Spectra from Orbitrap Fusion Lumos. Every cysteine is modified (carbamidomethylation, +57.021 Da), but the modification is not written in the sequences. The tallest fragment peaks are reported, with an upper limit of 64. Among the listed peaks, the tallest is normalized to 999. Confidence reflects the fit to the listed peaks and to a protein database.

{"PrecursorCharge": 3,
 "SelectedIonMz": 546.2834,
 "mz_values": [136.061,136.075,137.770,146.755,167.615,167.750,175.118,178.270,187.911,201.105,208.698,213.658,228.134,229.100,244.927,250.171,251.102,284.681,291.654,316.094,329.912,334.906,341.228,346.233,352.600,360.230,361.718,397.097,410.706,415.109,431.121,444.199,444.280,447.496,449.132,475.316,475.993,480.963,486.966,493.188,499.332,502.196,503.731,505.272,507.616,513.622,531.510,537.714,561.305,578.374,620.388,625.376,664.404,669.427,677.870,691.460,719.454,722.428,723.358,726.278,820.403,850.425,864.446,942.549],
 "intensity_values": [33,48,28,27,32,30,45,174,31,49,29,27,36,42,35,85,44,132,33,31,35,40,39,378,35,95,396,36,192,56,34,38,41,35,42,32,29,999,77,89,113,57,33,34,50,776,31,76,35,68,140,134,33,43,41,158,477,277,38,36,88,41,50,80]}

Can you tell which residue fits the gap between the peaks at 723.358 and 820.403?
The step is 97.045; proline (P) has residue mass 97.053 and matches it.

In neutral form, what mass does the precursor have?
By the relation M = (m/z − 1.00728) × 3, M is 1635.828 Da.

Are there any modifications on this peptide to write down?
Yes. Modification entry: phosphorylation on S6 and phosphorylation on S10.

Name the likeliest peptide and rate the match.
#1 IARPLS[Phospho]VPGS[Phospho]PKVR [confident]

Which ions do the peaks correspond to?
ion	m/z
y1	175.12
y4^2	250.17
y5-H3PO4^2	284.68
b3	341.23
b7-H3PO4^2	360.23
y7-H3PO4^2	361.72
y7^2	410.71
y4	499.33
precursor-H3PO4^3	513.62
b6-H3PO4	620.39
y6-H3PO4	625.38
y12-H3PO4^2	677.87
b7-H3PO4	719.45
y7-H3PO4	722.43
y6	723.36
y7	820.40

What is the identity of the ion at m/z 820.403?
The peak at m/z 820.403 is y7: the last 7 residues (PGSPKVR), charge 1+.

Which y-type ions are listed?
y1, y4, y6 and y7.